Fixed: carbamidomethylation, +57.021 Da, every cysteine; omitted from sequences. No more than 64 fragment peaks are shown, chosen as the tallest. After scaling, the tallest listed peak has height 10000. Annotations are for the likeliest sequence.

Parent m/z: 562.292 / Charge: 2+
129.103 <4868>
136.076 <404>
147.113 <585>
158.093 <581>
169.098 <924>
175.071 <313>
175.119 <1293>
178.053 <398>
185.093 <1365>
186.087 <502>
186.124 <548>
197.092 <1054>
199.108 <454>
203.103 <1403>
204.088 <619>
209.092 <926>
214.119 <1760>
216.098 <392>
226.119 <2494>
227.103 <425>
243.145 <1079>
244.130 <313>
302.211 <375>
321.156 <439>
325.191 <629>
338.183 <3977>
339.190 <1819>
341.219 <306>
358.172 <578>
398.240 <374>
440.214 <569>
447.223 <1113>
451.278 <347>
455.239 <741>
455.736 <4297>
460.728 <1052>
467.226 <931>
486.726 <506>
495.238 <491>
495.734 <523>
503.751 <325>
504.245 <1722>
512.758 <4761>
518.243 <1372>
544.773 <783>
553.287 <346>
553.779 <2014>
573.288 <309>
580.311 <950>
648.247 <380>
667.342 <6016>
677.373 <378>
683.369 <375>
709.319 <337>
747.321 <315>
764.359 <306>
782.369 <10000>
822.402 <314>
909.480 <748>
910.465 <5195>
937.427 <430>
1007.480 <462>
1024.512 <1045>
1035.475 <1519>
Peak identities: 175.119 -> y1 +R; 338.183 -> y2 +Y; 467.226 -> y3 +E; 580.311 -> y4 +L; 667.342 -> y5 +S; 782.369 -> y6 +D; 910.465 -> y7 +K; 455.736 -> y7++; 1024.512 -> y8 +N; 512.758 -> y8++; 214.119 -> b2 +VN; 158.093 -> y1-NH3; 321.156 -> y2-NH3; 764.359 -> y6-H2O; 447.223 -> y7-NH3++; 1007.480 -> y8-NH3; 503.751 -> y8-H2O++; 504.245 -> y8-NH3++; 197.092 -> b2-NH3; 325.191 -> b3-NH3; 440.214 -> b4-NH3; 186.124 -> a2; 553.287 -> p-H2O++; 553.779 -> p-NH3++; 243.145 -> int. NK; 244.130 -> int. KD; 358.172 -> int. NKD; 136.076 -> imm(Y)
Candidate: VNKDSLEYR 99%
Calculated monoisotopic mass: 1122.5669 Da | Intensity explained: 64% | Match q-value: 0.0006 | Protein: CCAAT/enhancer-binding protein epsilon (CEBPE, Q15744) | Protein positions: 200-208 | Taxon: Homo sapiens | Observed mass: 1122.569 Da | Order not shown by the fragments: none

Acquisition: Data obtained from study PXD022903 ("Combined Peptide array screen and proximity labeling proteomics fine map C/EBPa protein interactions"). The sample under study is from Homo sapiens. Recorded for this sample: strain: NB4; material: cells; extract: neutravidin pulldown of biotinylated proteins; method: BioID, label-free DDA, Q Exactive HF-X. Protein digestion was performed with trypsin. Method used for fragmentation: HCD.